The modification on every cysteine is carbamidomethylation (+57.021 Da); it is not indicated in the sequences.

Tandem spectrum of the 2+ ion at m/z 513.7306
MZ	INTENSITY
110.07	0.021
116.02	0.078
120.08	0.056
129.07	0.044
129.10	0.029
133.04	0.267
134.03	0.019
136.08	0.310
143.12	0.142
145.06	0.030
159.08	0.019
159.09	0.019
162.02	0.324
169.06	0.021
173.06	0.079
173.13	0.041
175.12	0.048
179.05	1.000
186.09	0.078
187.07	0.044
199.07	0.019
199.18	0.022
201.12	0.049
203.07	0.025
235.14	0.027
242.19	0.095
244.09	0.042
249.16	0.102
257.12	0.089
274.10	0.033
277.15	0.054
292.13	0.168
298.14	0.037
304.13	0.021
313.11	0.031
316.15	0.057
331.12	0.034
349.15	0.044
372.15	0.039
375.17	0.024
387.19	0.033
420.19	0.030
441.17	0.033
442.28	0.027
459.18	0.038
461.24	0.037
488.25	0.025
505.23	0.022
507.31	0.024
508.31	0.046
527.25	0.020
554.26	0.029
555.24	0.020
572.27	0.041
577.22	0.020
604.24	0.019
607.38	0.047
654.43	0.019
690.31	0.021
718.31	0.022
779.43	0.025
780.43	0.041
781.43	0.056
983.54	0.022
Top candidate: LSDAGQYLC (prob. 99%)
Elemental formula: C43H67N11O16S
Monoisotopic mass: 1025.4488 Da
Mass error: -2.1 ppm
Share of listed intensity explained: 62%
Backbone bonds with an ion: 6 of 8
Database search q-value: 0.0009
From protein: Polymeric immunoglobulin receptor (PIGR, P01833)
Species: Homo sapiens
Measured neutral mass: 1025.447 Da
Specificity: one end was not made by the enzyme
Order taken from the database: L1-S2, G5-Q6
Fragment annotation:
179.05 → y(1)+
136.08 → imm(Y)
133.04 → imm(C(cam))
292.13 → y(2)+
249.16 → internal-YL-CO
257.12 → internal-AGQ
186.09 → internal-GQ
316.15 → b(3)+
277.15 → internal-YL
201.12 → b(2)+
129.07 → internal-AG
349.15 → internal-GQY
187.07 → internal-DA
244.09 → internal-DAG
173.13 → a(2)+
572.27 → b(6)+
372.15 → internal-DAGQ
298.14 → b(3)-H2O+
331.12 → internal-SDAG
274.10 → internal-SDA
387.19 → b(4)+
420.19 → internal-AGQY
554.26 → b(6)-H2O+
203.07 → internal-SD
555.24 → b(6)-NH3+
159.08 → internal-DA-CO

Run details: The sample was taken from Homo sapiens. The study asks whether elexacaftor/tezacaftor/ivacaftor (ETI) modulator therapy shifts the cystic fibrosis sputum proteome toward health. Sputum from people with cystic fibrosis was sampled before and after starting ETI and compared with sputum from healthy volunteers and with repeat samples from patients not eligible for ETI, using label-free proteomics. Conditions of this sample: material: sputum. The protease used was trypsin. MS/MS acquired on Q Exactive HF.